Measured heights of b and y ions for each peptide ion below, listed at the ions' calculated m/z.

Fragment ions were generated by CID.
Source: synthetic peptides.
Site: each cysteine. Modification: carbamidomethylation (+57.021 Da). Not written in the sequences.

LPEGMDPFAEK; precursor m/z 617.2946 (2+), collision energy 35
211.144 3 b2+
276.155 1 y2+
340.187 4 b3+
347.193 2 y3+
512.226 2 y9++
528.249 2 b5+
560.753 100 y10++
591.314 44 y5+
643.276 24 b6+
706.341 6 y6+
837.381 3 y7+
887.397 1 b8+
894.403 17 y8+
958.434 2 b9+
1023.445 13 y9+
1087.476 2 b10+
1120.498 2 y10+

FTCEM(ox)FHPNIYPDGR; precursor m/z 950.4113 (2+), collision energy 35
444.220 13 y4+
538.197 1 b4+
590.731 2 b9++
607.283 23 y5+
608.299 3 y10++
681.817 2 y11++
685.232 2 b5+
720.367 7 y6+
826.353 6 y13++
832.300 4 b6+
834.410 7 y7+
931.463 100 y8+
969.359 32 b7+
1066.412 2 b8+
1068.522 16 y9+
1180.455 2 b9+
1215.591 6 y10+
1293.539 16 b10+
1362.626 3 y11+
1456.602 23 b11+
1553.655 1 b12+
1651.699 1 y13+
1668.682 32 b13+
1725.704 1 b14+

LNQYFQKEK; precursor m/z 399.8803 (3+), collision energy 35
147.113 13 y1+
228.134 13 b2+
266.658 3 y4++
276.155 3 y2+
340.192 9 y5++
356.193 11 b3+
404.250 2 y3+
421.724 20 y6++
461.743 4 b7++
485.753 79 y7++
519.256 8 b4+
526.264 27 b8++
532.309 4 y4+
542.775 100 y8++
679.377 2 y5+
842.441 1 y6+

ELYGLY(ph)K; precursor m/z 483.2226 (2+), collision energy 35
243.134 7 b2+
362.159 90 y5++
390.142 100 y2+
406.197 3 b3+
503.227 20 y3+
560.248 86 y4+
576.303 2 b5+
723.311 43 y5+

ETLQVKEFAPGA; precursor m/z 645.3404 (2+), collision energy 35
244.129 49 y3+
315.166 9 y4+
472.240 2 b4+
523.779 1 b9++
530.295 6 y10++
571.309 8 b5+
572.306 6 b10++
591.277 3 y6+
600.817 7 b11++
719.372 15 y7+
818.441 8 y8+
828.446 1 b7+
946.499 4 y9+
975.515 14 b8+
1046.552 100 b9+
1059.583 2 y10+

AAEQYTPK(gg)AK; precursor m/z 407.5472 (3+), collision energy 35
143.081 10 b2+
147.113 3 y1+
218.150 4 y2+
272.124 4 b3+
279.174 53 y4++
329.698 13 y5++
400.183 4 b4+
460.288 5 y3+
475.259 8 y7++
502.246 3 b8++
537.764 5 b9++
539.780 33 y8++
557.341 100 y4+
563.246 30 b5+
575.299 7 y9++
658.388 3 y5+
664.294 6 b6+